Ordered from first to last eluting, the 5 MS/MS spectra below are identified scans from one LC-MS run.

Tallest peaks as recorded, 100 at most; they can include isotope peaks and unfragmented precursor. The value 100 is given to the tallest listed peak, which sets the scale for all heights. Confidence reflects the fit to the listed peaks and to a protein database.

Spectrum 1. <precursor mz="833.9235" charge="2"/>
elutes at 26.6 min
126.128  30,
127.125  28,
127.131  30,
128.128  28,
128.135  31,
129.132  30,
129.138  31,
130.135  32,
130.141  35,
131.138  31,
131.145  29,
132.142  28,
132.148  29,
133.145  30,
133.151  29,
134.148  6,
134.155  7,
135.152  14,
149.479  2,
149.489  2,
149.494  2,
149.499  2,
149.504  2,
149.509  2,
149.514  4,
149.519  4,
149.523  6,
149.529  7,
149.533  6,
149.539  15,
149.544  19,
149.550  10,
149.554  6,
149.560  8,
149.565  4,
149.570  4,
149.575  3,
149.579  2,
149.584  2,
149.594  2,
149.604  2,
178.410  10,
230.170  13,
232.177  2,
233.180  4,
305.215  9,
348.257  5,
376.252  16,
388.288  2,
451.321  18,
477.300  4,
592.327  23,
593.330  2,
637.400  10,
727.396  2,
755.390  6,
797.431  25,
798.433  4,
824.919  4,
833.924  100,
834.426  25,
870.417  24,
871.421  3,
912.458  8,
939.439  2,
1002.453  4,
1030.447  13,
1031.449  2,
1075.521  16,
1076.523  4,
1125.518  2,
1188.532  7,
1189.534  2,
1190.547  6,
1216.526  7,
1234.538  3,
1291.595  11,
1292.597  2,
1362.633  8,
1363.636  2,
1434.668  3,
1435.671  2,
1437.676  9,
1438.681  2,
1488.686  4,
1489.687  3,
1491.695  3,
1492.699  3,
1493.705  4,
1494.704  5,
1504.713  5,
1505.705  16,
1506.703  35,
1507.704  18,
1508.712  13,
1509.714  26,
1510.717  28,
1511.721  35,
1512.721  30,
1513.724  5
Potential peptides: {"[TMTpro]-ATDYDC[Carbamidomethyl]WK[TMTpro]": "99%"}
PTMs: a TMTpro tag on the N-terminus, carbamidomethylation on C6 and a TMTpro tag on K8
Calculated mass: 1665.8318 Da
Backbone bonds with an ion: 7 of 7
Measured neutral mass: 1665.832 Da
Annotation: [(126.128, "reporter"), (127.125, "reporter"), (127.131, "reporter"), (128.128, "reporter"), (128.135, "reporter"), (129.132, "reporter"), (129.138, "reporter"), (130.135, "reporter"), (130.141, "reporter"), (131.138, "reporter"), (131.145, "reporter"), (132.142, "reporter"), (132.148, "reporter"), (133.145, "reporter"), (133.151, "reporter"), (134.148, "reporter"), (134.155, "reporter"), (135.152, "reporter"), (305.215, "intact tag"), (348.257, "a1"), (376.252, "b1"), (451.321, "y1"), (477.300, "b2"), (592.327, "b3"), (593.330, "b3+i"), (637.400, "y2"), (727.396, "a4"), (755.390, "b4"), (797.431, "y3"), (798.433, "y3+i"), (824.919, "prec-18(2+)"), (833.924, "prec(2+)"), (834.426, "prec(2+)+i"), (870.417, "b5"), (871.421, "b5+i"), (912.458, "y4"), (1002.453, "a6"), (1030.447, "b6"), (1031.449, "b6+i"), (1075.521, "y5"), (1076.523, "y5+i"), (1188.532, "a7"), (1189.534, "a7+i"), (1190.547, "y6"), (1216.526, "b7"), (1291.595, "y7"), (1292.597, "y7+i")]

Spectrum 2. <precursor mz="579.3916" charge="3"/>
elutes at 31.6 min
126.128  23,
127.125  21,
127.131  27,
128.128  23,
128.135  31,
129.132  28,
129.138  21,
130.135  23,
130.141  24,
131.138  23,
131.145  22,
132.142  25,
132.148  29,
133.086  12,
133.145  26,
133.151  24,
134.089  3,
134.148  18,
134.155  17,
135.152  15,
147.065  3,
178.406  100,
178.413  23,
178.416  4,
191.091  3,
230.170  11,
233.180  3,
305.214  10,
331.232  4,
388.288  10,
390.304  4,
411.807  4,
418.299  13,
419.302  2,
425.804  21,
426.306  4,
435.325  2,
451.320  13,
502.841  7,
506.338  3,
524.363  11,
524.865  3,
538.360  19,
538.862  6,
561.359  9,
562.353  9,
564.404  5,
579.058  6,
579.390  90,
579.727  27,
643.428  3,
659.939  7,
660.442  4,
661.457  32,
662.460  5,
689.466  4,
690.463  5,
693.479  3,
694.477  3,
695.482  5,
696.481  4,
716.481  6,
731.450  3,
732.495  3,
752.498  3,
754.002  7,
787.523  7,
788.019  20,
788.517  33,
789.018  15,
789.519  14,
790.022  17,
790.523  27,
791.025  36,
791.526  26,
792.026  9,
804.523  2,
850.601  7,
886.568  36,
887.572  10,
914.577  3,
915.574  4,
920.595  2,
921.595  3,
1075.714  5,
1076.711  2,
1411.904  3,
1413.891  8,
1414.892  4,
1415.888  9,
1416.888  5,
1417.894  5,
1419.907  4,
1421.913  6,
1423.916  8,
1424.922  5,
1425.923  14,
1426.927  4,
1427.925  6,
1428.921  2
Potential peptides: {"[TMTpro]-LK[TMTpro]PGAPLK[TMTpro]": "99%"}
PTMs: a TMTpro tag on the N-terminus, a TMTpro tag on K2 and a TMTpro tag on K8
Calculated mass: 1735.1542 Da
Backbone bonds with an ion: 6 of 7
Measured neutral mass: 1735.153 Da
Annotation: [(126.128, "reporter"), (127.125, "reporter"), (127.131, "reporter"), (128.128, "reporter"), (128.135, "reporter"), (129.132, "reporter"), (129.138, "reporter"), (130.135, "reporter"), (130.141, "reporter"), (131.138, "reporter"), (131.145, "reporter"), (132.142, "reporter"), (132.148, "reporter"), (133.145, "reporter"), (133.151, "reporter"), (134.148, "reporter"), (134.155, "reporter"), (135.152, "reporter"), (305.214, "intact tag"), (331.232, "y3(2+)"), (390.304, "a1"), (418.299, "b1"), (419.302, "b1+i"), (425.804, "b2(2+)"), (426.306, "b2(2+)+i"), (451.320, "y1"), (502.841, "b4(2+)"), (538.360, "b5(2+)"), (538.862, "b5(2+)+i"), (564.404, "y2"), (579.390, "prec(3+)"), (579.727, "prec(3+)+i"), (643.428, "b7(2+)"), (659.939, "y7(2+)"), (660.442, "y7(2+)+i"), (661.457, "y3"), (662.460, "y3+i"), (732.495, "y4"), (850.601, "b2"), (886.568, "y6"), (887.572, "y6+i"), (1075.714, "b5"), (1076.711, "b5+i")]

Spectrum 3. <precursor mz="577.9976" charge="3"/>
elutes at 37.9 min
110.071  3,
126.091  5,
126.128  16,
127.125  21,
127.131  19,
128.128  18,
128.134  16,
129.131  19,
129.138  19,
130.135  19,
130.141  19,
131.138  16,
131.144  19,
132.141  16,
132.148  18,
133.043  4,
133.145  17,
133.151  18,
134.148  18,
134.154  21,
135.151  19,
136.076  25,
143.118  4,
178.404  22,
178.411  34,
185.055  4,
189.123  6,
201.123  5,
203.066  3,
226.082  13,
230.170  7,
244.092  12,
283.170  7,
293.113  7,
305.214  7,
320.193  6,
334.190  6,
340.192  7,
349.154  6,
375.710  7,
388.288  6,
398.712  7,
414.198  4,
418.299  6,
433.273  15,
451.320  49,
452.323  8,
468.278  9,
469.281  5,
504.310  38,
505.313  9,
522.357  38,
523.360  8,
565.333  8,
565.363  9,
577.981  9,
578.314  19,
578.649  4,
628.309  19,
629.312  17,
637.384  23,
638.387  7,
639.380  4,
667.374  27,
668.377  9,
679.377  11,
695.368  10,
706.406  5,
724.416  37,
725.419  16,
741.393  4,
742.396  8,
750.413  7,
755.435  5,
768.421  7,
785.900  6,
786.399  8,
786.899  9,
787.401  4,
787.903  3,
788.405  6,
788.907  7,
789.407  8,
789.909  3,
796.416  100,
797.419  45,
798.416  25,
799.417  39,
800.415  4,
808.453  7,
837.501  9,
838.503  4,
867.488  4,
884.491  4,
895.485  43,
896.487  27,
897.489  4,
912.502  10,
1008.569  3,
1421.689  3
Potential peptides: {"[TMTpro]-QAYEVLSDAK[TMTpro]": "99%"}
PTMs: a TMTpro tag on the N-terminus and a TMTpro tag on K10
Calculated mass: 1730.9700 Da
Backbone bonds with an ion: 9 of 9
Measured neutral mass: 1730.971 Da
Annotation: [(126.128, "reporter"), (127.125, "reporter"), (127.131, "reporter"), (128.128, "reporter"), (128.134, "reporter"), (129.131, "reporter"), (129.138, "reporter"), (130.135, "reporter"), (130.141, "reporter"), (131.138, "reporter"), (131.144, "reporter"), (132.141, "reporter"), (132.148, "reporter"), (133.145, "reporter"), (133.151, "reporter"), (134.148, "reporter"), (134.154, "reporter"), (135.151, "reporter"), (136.076, "immonium Y"), (185.055, "internal SD-18"), (201.123, "internal LS"), (203.066, "internal SD"), (293.113, "internal YE"), (305.214, "intact tag"), (433.273, "b1"), (451.320, "y1"), (452.323, "y1+i"), (504.310, "b2"), (505.313, "b2+i"), (522.357, "y2"), (523.360, "y2+i"), (637.384, "y3"), (638.387, "y3+i"), (639.380, "a3"), (667.374, "b3"), (668.377, "b3+i"), (706.406, "y4-18"), (724.416, "y4"), (725.419, "y4+i"), (768.421, "a4"), (796.416, "b4"), (797.419, "b4+i"), (798.416, "b4+2i"), (837.501, "y5"), (838.503, "y5+i"), (867.488, "a5"), (895.485, "b5"), (896.487, "b5+i"), (897.489, "b5+2i"), (1008.569, "b6")]

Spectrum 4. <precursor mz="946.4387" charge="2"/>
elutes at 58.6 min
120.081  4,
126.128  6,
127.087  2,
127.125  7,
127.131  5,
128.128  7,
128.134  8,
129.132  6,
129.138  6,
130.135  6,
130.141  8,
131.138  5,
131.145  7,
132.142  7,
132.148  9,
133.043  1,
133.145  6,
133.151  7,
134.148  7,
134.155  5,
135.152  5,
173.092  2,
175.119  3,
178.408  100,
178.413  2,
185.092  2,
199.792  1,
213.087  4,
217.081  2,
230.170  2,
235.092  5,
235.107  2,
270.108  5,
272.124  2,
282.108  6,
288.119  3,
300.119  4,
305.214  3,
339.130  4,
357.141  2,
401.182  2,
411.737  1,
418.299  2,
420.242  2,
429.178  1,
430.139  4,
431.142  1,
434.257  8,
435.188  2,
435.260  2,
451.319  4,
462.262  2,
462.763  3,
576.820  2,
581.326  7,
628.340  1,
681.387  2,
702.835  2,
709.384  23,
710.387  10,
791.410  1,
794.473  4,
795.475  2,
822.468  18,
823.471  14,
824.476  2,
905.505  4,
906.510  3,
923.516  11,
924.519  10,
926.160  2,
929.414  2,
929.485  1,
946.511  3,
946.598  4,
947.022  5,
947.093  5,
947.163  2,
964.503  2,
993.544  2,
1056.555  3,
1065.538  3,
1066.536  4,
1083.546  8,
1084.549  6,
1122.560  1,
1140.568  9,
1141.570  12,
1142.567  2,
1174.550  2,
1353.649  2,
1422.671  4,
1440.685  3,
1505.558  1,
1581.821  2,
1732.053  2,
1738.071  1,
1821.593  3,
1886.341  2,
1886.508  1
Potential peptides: {"[TMTpro]-EFQITC[Carbamidomethyl]GPDSFATD": "99%"}
PTMs: a TMTpro tag on the N-terminus and carbamidomethylation on C6
Calculated mass: 1890.8630 Da
Backbone bonds with an ion: 8 of 13
Measured neutral mass: 1890.863 Da
Annotation: [(120.081, "immonium F"), (126.128, "reporter"), (127.125, "reporter"), (127.131, "reporter"), (128.128, "reporter"), (128.134, "reporter"), (129.132, "reporter"), (129.138, "reporter"), (130.135, "reporter"), (130.141, "reporter"), (131.138, "reporter"), (131.145, "reporter"), (132.142, "reporter"), (132.148, "reporter"), (133.043, "immonium C(cam)"), (133.145, "reporter"), (133.151, "reporter"), (134.148, "reporter"), (134.155, "reporter"), (135.152, "reporter"), (217.081, "y2-18"), (235.092, "y2"), (270.108, "internal GPD"), (282.108, "internal PDS-18"), (288.119, "y3-18"), (300.119, "internal PDS"), (305.214, "intact tag"), (357.141, "internal GPDS"), (430.139, "internal C[Carbamidomethyl]GPD"), (431.142, "internal C[Carbamidomethyl]GPD+i"), (434.257, "b1"), (435.188, "y4-18"), (435.260, "b1+i"), (581.326, "b2"), (681.387, "a3"), (709.384, "b3"), (710.387, "b3+i"), (794.473, "a4"), (795.475, "a4+i"), (822.468, "b4"), (823.471, "b4+i"), (824.476, "b4+2i"), (905.505, "b5-18"), (906.510, "b5-18+i"), (923.516, "b5"), (924.519, "b5+i"), (1065.538, "b6-18"), (1083.546, "b6"), (1084.549, "b6+i"), (1122.560, "b7-18"), (1140.568, "b7"), (1141.570, "b7+i"), (1142.567, "b7+2i")]

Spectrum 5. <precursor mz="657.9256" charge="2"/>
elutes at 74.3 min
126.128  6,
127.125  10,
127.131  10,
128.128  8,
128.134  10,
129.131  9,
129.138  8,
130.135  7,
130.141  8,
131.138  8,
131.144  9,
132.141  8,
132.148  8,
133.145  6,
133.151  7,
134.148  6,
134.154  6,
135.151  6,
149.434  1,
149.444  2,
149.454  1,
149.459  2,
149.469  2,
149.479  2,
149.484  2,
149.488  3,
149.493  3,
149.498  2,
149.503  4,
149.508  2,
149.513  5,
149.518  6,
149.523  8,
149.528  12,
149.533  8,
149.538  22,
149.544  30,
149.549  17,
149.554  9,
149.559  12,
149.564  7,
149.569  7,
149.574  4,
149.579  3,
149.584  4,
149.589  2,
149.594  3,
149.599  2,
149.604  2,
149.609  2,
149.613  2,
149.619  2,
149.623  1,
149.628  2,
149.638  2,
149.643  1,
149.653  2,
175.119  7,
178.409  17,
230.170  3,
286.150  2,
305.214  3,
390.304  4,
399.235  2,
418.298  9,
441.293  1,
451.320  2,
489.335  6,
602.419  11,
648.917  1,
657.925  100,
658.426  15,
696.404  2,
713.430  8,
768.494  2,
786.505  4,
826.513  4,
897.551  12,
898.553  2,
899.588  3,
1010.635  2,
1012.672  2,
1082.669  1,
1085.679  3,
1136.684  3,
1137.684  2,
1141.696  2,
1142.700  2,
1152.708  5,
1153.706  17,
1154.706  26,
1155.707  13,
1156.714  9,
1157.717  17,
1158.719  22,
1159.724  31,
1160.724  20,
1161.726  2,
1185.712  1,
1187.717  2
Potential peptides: {"[TMTpro]-IALPSILQR": "99%"}
PTMs: a TMTpro tag on the N-terminus
Calculated mass: 1313.8356 Da
Backbone bonds with an ion: 7 of 8
Measured neutral mass: 1313.837 Da
Annotation: [(126.128, "reporter"), (127.125, "reporter"), (127.131, "reporter"), (128.128, "reporter"), (128.134, "reporter"), (129.131, "reporter"), (129.138, "reporter"), (130.135, "reporter"), (130.141, "reporter"), (131.138, "reporter"), (131.144, "reporter"), (132.141, "reporter"), (132.148, "reporter"), (133.145, "reporter"), (133.151, "reporter"), (134.148, "reporter"), (134.154, "reporter"), (135.151, "reporter"), (175.119, "y1"), (286.150, "y2-17"), (305.214, "intact tag"), (390.304, "a1"), (399.235, "y3-17"), (418.298, "b1"), (489.335, "b2"), (602.419, "b3"), (648.917, "prec-18(2+)"), (657.925, "prec(2+)"), (658.426, "prec(2+)+i"), (696.404, "y6-17"), (713.430, "y6"), (768.494, "b5-18"), (786.505, "b5"), (826.513, "y7"), (897.551, "y8"), (898.553, "y8+i"), (899.588, "b6"), (1012.672, "b7")]

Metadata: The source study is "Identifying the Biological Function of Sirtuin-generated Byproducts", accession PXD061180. The material is from Homo sapiens. Sample conditions: strain: HCT116; material: cell lysate; extract: soluble fraction after 48-58 °C heat gradient; multiplexed treatments: water control, O-acetyl-ADP-ribose, ADP-ribose, nicotinamide, NAD, AMP (1 mM each). Proteolysis was carried out with trypsin. Fragment spectra were generated by HCD and measured on Orbitrap Fusion Lumos.